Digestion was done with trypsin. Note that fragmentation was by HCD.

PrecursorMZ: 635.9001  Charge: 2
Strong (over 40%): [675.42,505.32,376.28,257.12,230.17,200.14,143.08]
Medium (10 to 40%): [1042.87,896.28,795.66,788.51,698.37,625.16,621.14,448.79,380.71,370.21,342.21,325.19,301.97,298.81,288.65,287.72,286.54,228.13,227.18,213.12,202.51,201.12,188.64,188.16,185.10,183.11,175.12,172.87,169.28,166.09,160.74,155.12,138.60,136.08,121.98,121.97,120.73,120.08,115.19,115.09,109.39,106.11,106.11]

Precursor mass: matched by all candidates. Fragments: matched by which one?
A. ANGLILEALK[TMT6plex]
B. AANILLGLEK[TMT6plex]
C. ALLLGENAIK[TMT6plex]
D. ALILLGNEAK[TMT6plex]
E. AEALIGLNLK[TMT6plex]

B, sequence AANILLGLEK[TMT6plex]. The number of matched b and y ions is 1 for A, 7 for B, 1 for C, 1 for D and 1 for E.

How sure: 0.99
What each peak is: [(376.28, "y1"), (505.32, "y2"), (675.42, "y4"), (788.51, "y5"), (143.08, "b2"), (257.12, "b3"), (370.21, "b4"), (115.09, "a2"), (342.21, "a4"), (230.17, "whole tag")]